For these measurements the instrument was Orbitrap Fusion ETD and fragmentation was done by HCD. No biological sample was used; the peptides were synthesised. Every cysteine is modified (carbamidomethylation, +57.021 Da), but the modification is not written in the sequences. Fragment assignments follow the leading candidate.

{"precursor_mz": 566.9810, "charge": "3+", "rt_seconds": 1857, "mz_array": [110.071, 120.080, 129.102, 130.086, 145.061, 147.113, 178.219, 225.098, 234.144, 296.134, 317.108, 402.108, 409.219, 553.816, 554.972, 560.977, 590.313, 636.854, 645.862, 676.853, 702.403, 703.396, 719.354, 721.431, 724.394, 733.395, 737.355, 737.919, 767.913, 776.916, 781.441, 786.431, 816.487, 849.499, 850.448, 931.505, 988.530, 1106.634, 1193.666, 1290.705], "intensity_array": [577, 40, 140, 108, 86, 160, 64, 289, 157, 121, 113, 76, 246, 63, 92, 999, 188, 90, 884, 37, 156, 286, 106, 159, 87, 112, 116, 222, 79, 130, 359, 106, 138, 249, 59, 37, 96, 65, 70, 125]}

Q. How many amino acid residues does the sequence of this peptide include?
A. Its length is 16 residues.

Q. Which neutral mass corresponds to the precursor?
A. 1697.921 Da, found by subtracting 1.00728 from the m/z and multiplying the difference by 3.

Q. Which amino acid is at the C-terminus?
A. K (lysine).

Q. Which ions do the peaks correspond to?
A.
imm H: 110.071
imm F: 120.080
y1-H2O: 129.102
y1-NH3: 130.086
internal SG: 145.061
y1: 147.113
b2: 225.098
y2: 234.144
b3: 296.134
b4: 409.219
y10^2+: 553.816
precursor-H2O^3+: 560.977
y12-H2O^2+: 636.854
y12^2+: 645.862
b13^2+: 676.853
y13^2+: 702.403
b8-H2O: 719.354
y6: 721.431
b14-H2O^2+: 724.394
b14^2+: 733.395
b8: 737.355
y14^2+: 737.919
b15-H2O^2+: 767.913
b15^2+: 776.916
y15^2+: 781.441
y7: 849.499
b9: 850.448
y10: 1106.634
y11: 1193.666
y12: 1290.705

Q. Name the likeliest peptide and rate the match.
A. HSALPSGSLQFRALSK (very strong, 99%)